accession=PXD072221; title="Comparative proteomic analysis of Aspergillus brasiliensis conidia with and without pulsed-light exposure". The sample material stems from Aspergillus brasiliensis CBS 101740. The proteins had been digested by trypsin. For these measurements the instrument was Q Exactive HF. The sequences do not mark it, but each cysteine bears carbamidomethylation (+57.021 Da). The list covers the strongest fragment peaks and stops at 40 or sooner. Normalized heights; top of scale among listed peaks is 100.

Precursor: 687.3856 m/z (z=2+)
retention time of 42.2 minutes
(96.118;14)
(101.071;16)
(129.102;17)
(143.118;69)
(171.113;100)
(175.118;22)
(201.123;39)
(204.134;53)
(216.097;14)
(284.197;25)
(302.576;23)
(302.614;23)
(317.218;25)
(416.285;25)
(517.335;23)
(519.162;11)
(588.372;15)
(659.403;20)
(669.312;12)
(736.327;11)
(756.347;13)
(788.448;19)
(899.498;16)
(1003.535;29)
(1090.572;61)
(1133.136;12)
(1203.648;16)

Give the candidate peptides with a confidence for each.
AVISSQEAATVIGK - 99%

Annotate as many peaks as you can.
204.134 y2
317.218 y3
416.285 y4
517.335 y5
588.372 y6
659.403 y7
788.448 y8
1003.535 y10
1090.572 y11
1203.648 y12
171.113 b2
284.197 b3
129.102 y1-H2O
899.498 y9-NH3
143.118 a2
201.123 internal-IS
216.097 internal-SQ
101.071 Imm-Q